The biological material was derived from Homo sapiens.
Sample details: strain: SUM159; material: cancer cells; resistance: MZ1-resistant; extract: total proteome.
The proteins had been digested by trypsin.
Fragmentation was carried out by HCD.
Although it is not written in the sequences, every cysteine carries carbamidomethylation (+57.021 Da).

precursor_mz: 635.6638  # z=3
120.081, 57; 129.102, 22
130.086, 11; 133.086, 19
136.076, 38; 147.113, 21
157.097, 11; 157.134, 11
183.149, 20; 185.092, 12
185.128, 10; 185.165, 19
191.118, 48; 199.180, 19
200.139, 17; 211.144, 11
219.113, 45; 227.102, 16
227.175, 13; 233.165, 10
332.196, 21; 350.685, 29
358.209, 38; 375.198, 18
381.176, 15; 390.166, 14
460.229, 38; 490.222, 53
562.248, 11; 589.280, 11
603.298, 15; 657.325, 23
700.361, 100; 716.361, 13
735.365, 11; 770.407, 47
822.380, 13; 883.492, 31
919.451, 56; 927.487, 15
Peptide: AFLASPEYVNLPIN[Deamidated]GNGK (0.90)
Mods: deamidation on N14; Molecular formula: C87H133N21O27; Error: +0.8 ppm; Share of listed intensity explained: 60%; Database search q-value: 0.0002; Source protein: Glutathione S-transferase P (GSTP1, P09211); Taxon: Homo sapiens
Explained peaks: 700.36 is y7, 120.08 is immonium F, 490.22 is y5, 191.12 is a2, 219.11 is b2, 136.08 is immonium Y, 350.69 is y7^2, 129.10 is y1-H2O, 147.11 is y1, 332.20 is b3, 183.15 is internal-LP-CO, 375.20 is y4, 227.10 is internal-PE, 927.49 is y9, 390.17 is internal-PEY, 716.36 is b7, 185.09 is internal-SP, 157.10 is internal-SP-CO, 130.09 is y1-NH3, 157.13 is internal-LA-CO, 211.14 is internal-LP, 185.13 is internal-LA